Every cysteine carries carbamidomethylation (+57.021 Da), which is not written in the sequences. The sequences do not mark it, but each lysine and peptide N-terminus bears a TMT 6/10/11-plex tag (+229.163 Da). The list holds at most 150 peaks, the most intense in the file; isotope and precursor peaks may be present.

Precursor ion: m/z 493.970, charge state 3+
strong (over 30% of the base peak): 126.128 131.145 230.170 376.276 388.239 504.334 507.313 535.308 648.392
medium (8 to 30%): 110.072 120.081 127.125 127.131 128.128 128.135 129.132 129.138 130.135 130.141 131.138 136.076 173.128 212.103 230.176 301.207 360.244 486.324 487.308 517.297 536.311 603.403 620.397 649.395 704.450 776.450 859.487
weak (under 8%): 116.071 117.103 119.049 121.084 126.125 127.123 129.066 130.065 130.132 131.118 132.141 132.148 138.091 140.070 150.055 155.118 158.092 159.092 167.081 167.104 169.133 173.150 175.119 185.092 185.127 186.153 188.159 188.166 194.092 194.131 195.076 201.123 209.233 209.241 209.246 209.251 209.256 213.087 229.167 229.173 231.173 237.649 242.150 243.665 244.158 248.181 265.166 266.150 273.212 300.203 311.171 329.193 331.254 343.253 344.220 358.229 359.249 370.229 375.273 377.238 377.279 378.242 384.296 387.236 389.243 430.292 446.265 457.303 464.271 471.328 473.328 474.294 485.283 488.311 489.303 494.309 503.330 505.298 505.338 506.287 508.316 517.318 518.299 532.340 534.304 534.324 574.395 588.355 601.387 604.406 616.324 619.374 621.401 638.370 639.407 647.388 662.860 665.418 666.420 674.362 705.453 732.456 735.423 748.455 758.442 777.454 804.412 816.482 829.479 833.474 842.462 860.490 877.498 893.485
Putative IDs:
  ASFLQTVQK [firm]
Mods: only the fixed ones | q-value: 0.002 | Taxon: Homo sapiens | Measured neutral mass: 1478.888 Da | Order not fixed by the main ion series: none
Annotated peaks: 535.308 = b3; 126.128 = tag reporter; 131.145 = tag reporter; 504.334 = y2; 388.239 = b2; 230.170 = tag ion; 376.276 = y1; 648.392 = b4; 507.313 = a3; 128.135 = tag reporter; 487.308 = y2-NH3; 127.131 = tag reporter; 129.132 = tag reporter; 131.138 = tag reporter; 130.135 = tag reporter; 129.138 = tag reporter; 127.125 = tag reporter; 120.081 = imm. F; 128.128 = tag reporter; 130.141 = tag reporter; 536.311 = b3 isotope; 776.450 = b5; 301.207 = b1; 603.403 = y3; 620.397 = a4; 517.297 = b3-H2O; 649.395 = b4 isotope; 859.487 = b6-H2O; 173.128 = int(TV-CO); 486.324 = y2-H2O; 704.450 = y4; 360.244 = a2; 505.338 = y2 isotope; 273.212 = a1; 508.316 = a3 isotope; 370.229 = b2-H2O; 777.454 = b5 isotope; 377.279 = y1 isotope; 389.243 = b2 isotope; 860.490 = b6-H2O isotope; 748.455 = a5; 621.401 = a4 isotope; 231.173 = tag ion isotope; 244.158 = y2-NH3++; 488.311 = y2-NH3 isotope; 604.406 = y3 isotope; 201.123 = int(TV); 132.148 = tag reporter isotope; 877.498 = b6; 242.150 = int(LQ); 518.299 = b3-H2O isotope; 344.220 = y4-NH3++; 359.249 = y1-NH3; 130.132 = tag reporter; 126.125 = tag reporter; 705.453 = y4 isotope; 132.141 = tag reporter isotope; 758.442 = b5-H2O; 127.123 = tag reporter; 121.084 = imm. F isotope

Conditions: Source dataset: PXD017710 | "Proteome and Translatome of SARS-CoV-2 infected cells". The sample was taken from Homo sapiens. Conditions of this sample: run type: fraction series; material: cells; fraction: 7. Proteolysis: trypsin. The instrument was Q Exactive HF, and the fragmentation method was HCD.